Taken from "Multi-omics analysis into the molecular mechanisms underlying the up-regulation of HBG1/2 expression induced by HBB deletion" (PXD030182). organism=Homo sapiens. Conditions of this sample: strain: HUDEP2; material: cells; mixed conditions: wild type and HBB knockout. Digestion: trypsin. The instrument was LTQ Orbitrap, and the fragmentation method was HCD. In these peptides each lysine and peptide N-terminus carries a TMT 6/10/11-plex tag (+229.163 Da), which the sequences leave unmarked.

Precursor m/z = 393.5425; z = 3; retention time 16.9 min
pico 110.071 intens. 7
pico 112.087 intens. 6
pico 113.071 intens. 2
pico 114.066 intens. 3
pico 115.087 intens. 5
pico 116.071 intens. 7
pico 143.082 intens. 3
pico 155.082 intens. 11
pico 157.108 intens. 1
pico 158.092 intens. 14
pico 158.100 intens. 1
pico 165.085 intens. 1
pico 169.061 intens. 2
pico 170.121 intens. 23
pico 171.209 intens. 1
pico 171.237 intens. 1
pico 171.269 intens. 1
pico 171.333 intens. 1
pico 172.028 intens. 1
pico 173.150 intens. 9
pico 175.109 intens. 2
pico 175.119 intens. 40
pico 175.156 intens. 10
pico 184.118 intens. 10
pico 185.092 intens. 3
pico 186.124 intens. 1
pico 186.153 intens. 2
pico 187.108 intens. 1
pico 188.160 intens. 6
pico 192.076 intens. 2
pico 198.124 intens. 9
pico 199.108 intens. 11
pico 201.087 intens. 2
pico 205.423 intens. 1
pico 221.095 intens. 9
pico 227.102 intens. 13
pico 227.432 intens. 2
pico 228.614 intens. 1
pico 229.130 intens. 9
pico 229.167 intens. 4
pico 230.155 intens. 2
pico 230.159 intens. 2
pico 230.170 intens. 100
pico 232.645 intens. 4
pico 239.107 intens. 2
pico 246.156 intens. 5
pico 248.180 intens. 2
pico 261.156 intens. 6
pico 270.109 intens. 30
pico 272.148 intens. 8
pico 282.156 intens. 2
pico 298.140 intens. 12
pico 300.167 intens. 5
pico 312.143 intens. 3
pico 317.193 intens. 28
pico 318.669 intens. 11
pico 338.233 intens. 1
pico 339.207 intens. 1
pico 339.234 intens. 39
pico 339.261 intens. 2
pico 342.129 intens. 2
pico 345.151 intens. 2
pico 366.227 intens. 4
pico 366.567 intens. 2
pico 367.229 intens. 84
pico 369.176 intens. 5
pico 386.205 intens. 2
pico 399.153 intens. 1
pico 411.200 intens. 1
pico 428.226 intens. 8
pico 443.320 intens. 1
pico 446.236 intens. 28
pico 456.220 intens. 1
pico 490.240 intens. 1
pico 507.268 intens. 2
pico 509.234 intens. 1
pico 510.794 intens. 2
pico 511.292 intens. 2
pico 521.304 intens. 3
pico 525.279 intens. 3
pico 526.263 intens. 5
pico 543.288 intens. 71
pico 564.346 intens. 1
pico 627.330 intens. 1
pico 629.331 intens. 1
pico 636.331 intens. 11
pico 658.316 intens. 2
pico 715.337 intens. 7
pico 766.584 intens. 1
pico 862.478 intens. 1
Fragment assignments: y1 +R = 175.12 | y2 +A = 246.16 | y3 +A = 317.19 | y4 +E = 446.24 | y5 +P = 543.29 | y5(2+) = 272.15 | y6 +D = 658.32 | y7 +G = 715.34 | b1 +H = 367.23 | b1(2+) = 184.12 | b2(2+) +P = 232.65 | b3 +G = 521.30 | b3(2+) = 261.16 | b4 +D = 636.33 | b4(2+) = 318.67 | y1-H2O = 157.11 | y1-NH3 = 158.09 | y2-NH3 = 229.13 | y3-NH3 = 300.17 | y4-H2O = 428.23 | y5-H2O = 525.28 | y5-NH3 = 526.26 | a1 = 339.23 | int(AA-CO) = 115.09 | int(AA) = 143.08 | int(PG) = 155.08 | int(PE-CO) = 199.11 | int(EA) = 201.09 | int(PE) = 227.10 | int(PGD) = 270.11 | int(PEA) = 298.14 | int(DPE) = 342.13 | int(PEAA) = 369.18 | int(GDPE) = 399.15 | Imm-H = 110.07 | Imm-R-NH3 = 112.09 | cleaved tag = 230.17
Candidates, best first:
  HPGDPEAAR: 99%
Mods: only the fixed ones
Calculated monoisotopic mass: 1177.6043 Da
Error: +1.2 ppm
Explained intensity: 80%
Bonds covered: 8 of 8
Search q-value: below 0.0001
Source protein: Neurotrophin receptor-interacting factor homolog (ZNF274, Q96GC6)
Residues: 153-161
Protein's organism: Homo sapiens